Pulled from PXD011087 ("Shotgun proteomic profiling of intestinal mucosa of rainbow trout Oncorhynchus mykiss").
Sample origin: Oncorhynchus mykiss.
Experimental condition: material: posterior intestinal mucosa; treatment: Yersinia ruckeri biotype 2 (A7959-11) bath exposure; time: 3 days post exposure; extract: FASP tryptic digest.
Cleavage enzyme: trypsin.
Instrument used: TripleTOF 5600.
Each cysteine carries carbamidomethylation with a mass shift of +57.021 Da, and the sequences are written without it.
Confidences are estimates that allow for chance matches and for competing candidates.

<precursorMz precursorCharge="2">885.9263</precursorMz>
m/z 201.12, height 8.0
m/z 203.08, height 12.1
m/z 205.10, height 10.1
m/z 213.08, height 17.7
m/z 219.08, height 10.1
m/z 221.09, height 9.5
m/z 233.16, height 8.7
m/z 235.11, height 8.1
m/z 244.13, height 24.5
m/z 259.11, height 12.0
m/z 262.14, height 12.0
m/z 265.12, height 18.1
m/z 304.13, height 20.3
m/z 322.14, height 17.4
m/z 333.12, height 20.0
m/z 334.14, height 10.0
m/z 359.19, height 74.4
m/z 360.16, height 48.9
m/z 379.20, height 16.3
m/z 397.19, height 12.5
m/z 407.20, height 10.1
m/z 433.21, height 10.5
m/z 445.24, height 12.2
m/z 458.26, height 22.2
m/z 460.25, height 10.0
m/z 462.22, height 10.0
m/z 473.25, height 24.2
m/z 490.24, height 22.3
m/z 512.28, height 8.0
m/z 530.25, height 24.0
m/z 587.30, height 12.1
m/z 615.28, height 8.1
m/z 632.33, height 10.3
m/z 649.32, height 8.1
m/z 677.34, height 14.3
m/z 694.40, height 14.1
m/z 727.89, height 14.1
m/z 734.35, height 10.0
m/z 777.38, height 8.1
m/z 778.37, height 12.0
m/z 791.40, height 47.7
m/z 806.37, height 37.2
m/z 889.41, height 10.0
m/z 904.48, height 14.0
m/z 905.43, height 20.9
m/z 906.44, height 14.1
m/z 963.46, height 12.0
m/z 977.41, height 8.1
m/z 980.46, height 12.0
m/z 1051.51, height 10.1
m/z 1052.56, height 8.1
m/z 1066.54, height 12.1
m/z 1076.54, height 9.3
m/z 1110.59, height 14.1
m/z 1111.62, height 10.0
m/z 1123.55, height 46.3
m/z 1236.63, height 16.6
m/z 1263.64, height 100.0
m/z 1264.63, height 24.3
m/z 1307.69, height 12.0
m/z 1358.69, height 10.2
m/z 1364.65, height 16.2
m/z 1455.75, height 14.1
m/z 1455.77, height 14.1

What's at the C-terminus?
It is lysine (K).

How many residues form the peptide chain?
It contains 16 residues.

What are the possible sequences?
#1 SVGYTPDFIGFEVPDK, fairly confident

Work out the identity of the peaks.
244.13 [b3] | 262.14 [y2] | 334.14 [int GFE] | 359.19 [y3] | 360.16 [int PDF] | 407.20 [b4] | 433.21 [int DFIG] | 458.26 [y4] | 490.24 [b5-H2O] | 587.30 [y5] | 677.34 [int PDFIGF] | 791.40 [y7] | 904.48 [y8] | 980.46 [b9] | 1263.64 [y11] | 1364.65 [y12]

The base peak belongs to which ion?
Assignment for m/z 1263.64: y11, i.e. the last 11 residues (PDFIGFEVPDK), charge 1+.

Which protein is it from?
Hypoxanthine phosphoribosyltransferase (A0A8K9WXH7), residues 178 to 193 (shared; other genes: 10).

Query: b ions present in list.
b3, b4 and b9.